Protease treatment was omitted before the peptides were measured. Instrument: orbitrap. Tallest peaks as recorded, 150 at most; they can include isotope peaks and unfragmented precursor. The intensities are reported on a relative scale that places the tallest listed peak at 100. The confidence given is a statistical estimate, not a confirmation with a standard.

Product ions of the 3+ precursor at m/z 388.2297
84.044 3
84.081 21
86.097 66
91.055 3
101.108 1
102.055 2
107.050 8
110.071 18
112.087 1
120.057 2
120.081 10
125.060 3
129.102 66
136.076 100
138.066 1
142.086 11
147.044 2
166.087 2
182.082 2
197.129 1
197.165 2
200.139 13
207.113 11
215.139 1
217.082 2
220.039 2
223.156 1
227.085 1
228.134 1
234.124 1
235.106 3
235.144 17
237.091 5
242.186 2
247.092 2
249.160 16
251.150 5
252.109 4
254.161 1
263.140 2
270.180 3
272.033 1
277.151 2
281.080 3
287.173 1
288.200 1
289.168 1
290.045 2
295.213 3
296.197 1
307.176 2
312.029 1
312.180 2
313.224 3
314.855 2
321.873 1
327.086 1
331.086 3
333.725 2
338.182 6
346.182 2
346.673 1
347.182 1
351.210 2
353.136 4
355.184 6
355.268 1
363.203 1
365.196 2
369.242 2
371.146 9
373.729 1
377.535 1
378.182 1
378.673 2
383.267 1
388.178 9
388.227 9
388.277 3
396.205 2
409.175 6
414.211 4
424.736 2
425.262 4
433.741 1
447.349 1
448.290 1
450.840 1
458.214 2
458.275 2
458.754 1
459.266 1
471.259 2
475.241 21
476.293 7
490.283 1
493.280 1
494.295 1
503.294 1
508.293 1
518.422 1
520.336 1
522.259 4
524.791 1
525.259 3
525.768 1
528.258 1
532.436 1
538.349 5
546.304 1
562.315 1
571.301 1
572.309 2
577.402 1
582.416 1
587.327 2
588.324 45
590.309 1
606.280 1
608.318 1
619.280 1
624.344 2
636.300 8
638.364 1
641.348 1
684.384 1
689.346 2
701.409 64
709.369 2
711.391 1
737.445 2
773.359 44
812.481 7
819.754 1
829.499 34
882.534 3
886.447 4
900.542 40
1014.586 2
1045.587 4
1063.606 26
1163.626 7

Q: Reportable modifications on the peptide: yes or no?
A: No, none.

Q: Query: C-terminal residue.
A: Tyrosine (Y)

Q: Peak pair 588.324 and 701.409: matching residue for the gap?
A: Difference 113.085, in line with leucine or isoleucine (L/I) (residue mass 113.084).

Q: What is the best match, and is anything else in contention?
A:
1. VYAKLLHRY - confident

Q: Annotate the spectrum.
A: 84.08 [imm K-NH3]; 86.10 [imm L/I]; 101.11 [imm K]; 110.07 [imm H]; 112.09 [imm R-NH3]; 136.08 [imm Y]; 182.08 [y1]; 200.14 [int(AK)]; 207.11 [int(YA-CO)]; 223.16 [int(LH-CO)]; 235.11 [int(YA)]; 235.14 [a2]; 242.19 [int(KL)]; 251.15 [int(LH)]; 263.14 [b2]; 313.22 [int(AKL)]; 338.18 [y2]; 351.21 [y5^2]; 355.27 [int(KLL)]; 363.20 [int(YAK)]; 388.23 [precursor^3]; 458.21 [y3-NH3]; 475.24 [y3]; 520.34 [int(LLHR)]; 571.30 [y4-NH3]; 588.32 [y4]; 684.38 [y5-NH3]; 701.41 [y5]; 812.48 [y6-NH3]; 829.50 [y6]; 900.54 [y7]; 1063.61 [y8]
Probably mixed in: IYIHNIKDM[Oxidation] (3+), giving 281.08 [y2]; 409.18 [y3]; 522.26 [y4]; 636.30 [y5]; 773.36 [y6]; 886.45 [y7]